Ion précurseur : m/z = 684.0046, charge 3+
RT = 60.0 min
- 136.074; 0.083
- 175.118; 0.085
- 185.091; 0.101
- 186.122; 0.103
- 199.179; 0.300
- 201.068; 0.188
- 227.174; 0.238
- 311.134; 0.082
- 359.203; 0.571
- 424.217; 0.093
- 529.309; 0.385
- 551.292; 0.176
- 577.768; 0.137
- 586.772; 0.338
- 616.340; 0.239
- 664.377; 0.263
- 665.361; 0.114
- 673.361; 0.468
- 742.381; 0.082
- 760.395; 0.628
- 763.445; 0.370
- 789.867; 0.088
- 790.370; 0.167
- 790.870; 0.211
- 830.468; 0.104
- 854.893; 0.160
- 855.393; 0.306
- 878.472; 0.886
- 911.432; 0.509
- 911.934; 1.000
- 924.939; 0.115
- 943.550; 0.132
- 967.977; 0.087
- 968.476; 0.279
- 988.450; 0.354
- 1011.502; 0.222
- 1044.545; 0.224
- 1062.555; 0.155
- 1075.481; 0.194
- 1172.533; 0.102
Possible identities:
1) NVSHLLVDPSC(+125.05)SGSGIPSR (very high, 99%)
Elemental formula: C86H140N26O30S | Precursor error: -1.4 ppm | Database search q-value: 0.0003 | Neutral mass: 2048.992 Da | Residues the ladder does not order: V2-L5, P17-S18
Fragment matches:
- 136.074; 0.083 = unknown
- 175.118; 0.085 = y1
- 185.091; 0.101 = PS internal
- 186.122; 0.103 = a2
- 199.179; 0.300 = LL-28 internal
- 201.068; 0.188 = unknown
- 227.174; 0.238 = LL internal
- 311.134; 0.082 = unknown
- 359.203; 0.571 = y3
- 424.217; 0.093 = unknown
- 529.309; 0.385 = y5
- 551.292; 0.176 = b5
- 577.768; 0.137 = y11-18^2
- 586.772; 0.338 = y11^2
- 616.340; 0.239 = y6
- 664.377; 0.263 = b6
- 665.361; 0.114 = unknown
- 673.361; 0.468 = y7
- 742.381; 0.082 = y8-18
- 760.395; 0.628 = y8
- 763.445; 0.370 = b7
- 789.867; 0.088 = b15^2
- 790.370; 0.167 = b15^2 13C
- 790.870; 0.211 = b15^2 13C2
- 830.468; 0.104 = unknown
- 854.893; 0.160 = unknown
- 855.393; 0.306 = unknown
- 878.472; 0.886 = b8
- 911.432; 0.509 = unknown
- 911.934; 1.000 = unknown
- 924.939; 0.115 = unknown
- 943.550; 0.132 = unknown
- 967.977; 0.087 = unknown
- 968.476; 0.279 = y18^2
- 988.450; 0.354 = y9
- 1011.502; 0.222 = unknown
- 1044.545; 0.224 = b10-18
- 1062.555; 0.155 = b10
- 1075.481; 0.194 = y10
- 1172.533; 0.102 = y11

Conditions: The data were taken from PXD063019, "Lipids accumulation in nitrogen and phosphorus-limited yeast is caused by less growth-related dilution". The study's record names Yarrowia lipolytica and Rhodotorula toruloides. Experimental condition: strain: IFO0880; material: cells; method: label-free data-dependent acquisition, Orbitrap Fusion Lumos. Cleaved with trypsin. MS/MS fragmentation: HCD.